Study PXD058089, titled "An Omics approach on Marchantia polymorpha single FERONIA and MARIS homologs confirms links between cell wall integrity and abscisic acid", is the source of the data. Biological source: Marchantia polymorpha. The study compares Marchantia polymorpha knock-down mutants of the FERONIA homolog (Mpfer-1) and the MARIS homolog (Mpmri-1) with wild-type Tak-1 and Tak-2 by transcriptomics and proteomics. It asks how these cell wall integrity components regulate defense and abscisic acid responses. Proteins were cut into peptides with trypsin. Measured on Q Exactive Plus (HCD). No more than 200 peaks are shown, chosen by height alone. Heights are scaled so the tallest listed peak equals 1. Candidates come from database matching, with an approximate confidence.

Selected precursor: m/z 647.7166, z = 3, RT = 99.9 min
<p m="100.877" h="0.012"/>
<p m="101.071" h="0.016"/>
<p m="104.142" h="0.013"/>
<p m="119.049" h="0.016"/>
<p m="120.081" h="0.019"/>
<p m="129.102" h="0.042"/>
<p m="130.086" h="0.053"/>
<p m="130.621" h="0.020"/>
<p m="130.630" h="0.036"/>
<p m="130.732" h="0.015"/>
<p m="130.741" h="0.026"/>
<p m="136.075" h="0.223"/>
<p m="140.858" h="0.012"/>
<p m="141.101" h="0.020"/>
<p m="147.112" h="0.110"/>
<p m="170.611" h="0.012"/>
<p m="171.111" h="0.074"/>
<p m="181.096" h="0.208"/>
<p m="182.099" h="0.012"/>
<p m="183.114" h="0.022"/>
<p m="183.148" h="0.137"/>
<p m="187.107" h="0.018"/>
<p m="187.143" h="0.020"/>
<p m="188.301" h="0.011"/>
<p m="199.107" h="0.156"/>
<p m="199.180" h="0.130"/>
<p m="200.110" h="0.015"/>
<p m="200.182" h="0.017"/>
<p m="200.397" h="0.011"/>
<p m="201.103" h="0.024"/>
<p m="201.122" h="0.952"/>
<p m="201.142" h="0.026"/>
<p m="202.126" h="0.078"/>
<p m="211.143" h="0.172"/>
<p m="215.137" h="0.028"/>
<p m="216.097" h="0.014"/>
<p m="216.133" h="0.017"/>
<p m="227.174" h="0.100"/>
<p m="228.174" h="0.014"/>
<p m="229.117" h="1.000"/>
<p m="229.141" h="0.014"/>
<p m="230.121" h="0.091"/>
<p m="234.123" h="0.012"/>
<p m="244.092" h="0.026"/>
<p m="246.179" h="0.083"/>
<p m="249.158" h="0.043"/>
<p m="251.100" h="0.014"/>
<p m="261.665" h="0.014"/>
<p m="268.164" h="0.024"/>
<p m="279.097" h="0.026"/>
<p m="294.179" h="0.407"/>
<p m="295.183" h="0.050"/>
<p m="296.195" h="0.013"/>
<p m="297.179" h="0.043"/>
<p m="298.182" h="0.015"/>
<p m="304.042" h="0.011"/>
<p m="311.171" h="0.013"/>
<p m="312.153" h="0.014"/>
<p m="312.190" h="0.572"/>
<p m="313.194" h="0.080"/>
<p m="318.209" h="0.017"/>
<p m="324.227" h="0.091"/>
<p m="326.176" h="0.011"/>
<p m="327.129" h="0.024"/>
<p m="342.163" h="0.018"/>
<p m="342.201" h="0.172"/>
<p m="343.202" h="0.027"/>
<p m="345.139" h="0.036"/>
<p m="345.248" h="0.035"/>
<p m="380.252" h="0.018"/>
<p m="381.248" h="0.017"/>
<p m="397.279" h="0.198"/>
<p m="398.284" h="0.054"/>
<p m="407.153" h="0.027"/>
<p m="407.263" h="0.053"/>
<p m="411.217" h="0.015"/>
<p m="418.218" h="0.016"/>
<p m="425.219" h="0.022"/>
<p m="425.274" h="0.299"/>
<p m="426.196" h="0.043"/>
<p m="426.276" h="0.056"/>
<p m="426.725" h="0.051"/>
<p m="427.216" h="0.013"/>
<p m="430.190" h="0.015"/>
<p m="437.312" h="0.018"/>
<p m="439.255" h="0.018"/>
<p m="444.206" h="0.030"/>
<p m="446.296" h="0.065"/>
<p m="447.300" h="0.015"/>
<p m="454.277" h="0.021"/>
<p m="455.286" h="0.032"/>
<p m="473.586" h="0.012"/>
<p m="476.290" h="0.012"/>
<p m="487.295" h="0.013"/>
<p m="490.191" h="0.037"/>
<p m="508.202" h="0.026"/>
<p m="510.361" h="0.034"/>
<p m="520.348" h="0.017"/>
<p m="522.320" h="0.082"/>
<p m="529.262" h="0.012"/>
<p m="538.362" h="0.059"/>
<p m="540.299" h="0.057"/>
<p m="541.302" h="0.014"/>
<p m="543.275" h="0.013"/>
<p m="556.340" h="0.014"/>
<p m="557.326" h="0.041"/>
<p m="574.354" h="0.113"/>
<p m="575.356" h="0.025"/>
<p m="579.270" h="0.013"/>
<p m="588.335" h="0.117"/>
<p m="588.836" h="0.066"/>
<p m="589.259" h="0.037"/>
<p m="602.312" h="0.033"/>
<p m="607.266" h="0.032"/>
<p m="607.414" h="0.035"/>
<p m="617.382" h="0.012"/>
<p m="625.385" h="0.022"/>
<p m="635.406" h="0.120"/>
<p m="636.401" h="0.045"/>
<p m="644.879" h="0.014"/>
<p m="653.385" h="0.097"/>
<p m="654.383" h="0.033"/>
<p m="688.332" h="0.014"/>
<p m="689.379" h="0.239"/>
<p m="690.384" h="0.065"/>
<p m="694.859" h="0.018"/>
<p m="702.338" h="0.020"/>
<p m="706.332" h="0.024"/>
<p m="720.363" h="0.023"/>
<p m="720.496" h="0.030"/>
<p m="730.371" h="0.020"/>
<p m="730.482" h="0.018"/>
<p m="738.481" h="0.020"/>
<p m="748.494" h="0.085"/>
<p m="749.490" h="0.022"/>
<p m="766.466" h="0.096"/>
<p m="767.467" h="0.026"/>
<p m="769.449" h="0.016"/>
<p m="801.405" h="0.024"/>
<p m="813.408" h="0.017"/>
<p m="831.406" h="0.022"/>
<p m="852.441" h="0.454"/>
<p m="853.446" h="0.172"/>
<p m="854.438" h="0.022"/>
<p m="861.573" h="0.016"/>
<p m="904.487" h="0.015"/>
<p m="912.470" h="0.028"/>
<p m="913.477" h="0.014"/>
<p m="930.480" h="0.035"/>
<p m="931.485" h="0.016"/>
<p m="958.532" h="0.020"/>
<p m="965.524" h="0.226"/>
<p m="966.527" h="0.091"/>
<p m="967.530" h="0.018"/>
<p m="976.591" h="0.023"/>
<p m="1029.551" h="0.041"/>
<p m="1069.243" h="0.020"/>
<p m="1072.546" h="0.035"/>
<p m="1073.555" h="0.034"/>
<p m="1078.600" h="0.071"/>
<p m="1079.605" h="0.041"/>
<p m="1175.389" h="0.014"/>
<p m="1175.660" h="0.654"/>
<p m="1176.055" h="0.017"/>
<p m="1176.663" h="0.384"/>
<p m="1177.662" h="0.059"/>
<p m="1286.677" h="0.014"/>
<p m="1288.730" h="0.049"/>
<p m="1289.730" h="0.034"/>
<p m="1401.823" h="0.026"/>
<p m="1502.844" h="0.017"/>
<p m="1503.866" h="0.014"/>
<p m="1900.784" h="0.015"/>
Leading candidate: DLLPTLLPLLYDQTVVK
Match confidence: secure
Monoisotopic mass: 1940.1234 Da | Order not fixed by the main ion series: D1-L2
Peak labels: 147.112 = y1; 246.179 = y2; 345.248 = y3; 446.296 = y4; 574.354 = y5; 689.379 = y6; 852.441 = y7; 426.725 = y7++; 965.524 = y8; 1078.600 = y9; 1175.660 = y10; 588.335 = y10++; 644.879 = y11++; 1401.823 = y12; 229.117 = b2; 342.201 = b3; 439.255 = b4; 540.299 = b5; 653.385 = b6; 766.466 = b7; 129.102 = y1-H2O; 130.086 = y1-NH3; 215.137 = y4-NH3++; 556.340 = y5-H2O; 557.326 = y5-NH3; 201.122 = a2; 625.385 = a6; 171.111 = int PT-CO; 181.096 = int PT-H2O; 183.148 = int LP-CO; 199.107 = int PT; 199.180 = int LL-CO; 211.143 = int LP; 216.097 = int DQ-CO; 227.174 = int LL; 244.092 = int DQ; 251.100 = int YD-CO; 279.097 = int YD; 294.179 = int LPT-H2O; 312.190 = int LPT; 324.227 = int LLP; 327.129 = int DQT-H2O; 345.139 = int DQT; 407.153 = int YDQ; 425.274 = int LLPT; 437.312 = int LLPL; 444.206 = int DQTV; 508.202 = int YDQT; 602.312 = int PLLYD; 635.406 = int PTLLPL; 730.371 = int PLLYDQ; 101.071 = imm. Q; 136.075 = imm. Y; 182.099 = int PT-H2O isotope; 200.110 = int PT isotope; 200.182 = int LL-CO isotope; 202.126 = a2 isotope; 230.121 = b2 isotope; 295.183 = int LPT-H2O isotope; 313.194 = int LPT isotope; 343.202 = b3 isotope; 426.276 = int LLPT isotope; 447.300 = y4 isotope; 541.302 = b5 isotope; 575.356 = y5 isotope; 588.836 = y10++ isotope; 654.383 = b6 isotope; 690.384 = y6 isotope; 767.467 = b7 isotope; 853.446 = y7 isotope; 966.527 = y8 isotope; 967.530 = y8 2nd isotope; 1079.605 = y9 isotope; 1176.663 = y10 isotope; 1177.662 = y10 2nd isotope